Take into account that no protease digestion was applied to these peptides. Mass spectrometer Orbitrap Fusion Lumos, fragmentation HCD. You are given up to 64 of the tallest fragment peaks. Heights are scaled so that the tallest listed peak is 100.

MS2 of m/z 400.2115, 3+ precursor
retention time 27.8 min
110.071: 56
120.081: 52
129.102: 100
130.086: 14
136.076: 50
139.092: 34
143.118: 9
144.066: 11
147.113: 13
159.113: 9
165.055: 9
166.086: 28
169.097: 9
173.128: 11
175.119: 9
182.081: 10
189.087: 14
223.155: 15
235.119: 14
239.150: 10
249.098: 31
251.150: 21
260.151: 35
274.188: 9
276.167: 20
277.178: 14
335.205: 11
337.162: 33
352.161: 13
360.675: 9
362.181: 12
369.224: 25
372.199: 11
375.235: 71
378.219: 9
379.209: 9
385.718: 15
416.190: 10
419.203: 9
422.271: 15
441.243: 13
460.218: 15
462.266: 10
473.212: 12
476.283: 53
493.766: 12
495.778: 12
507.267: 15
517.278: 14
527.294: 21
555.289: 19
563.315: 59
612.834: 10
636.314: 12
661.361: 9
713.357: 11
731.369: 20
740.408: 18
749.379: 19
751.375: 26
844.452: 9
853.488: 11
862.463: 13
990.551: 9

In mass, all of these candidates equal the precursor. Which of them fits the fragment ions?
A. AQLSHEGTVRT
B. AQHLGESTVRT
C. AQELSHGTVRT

B fits best. Matched b and y ions: 4 for A, 9 for B and 4 for C.

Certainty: 99%
Assigned peaks:
  110.071 imm H
  276.167 y2
  337.162 b3
  375.235 y3
  379.209 internal-QHL
  476.283 y4
  507.267 b5
  555.289 y10-H2O^2
  563.315 y5
  636.314 b6
  731.369 y7-H2O
  749.379 y7
  844.452 y8-H2O
  862.463 y8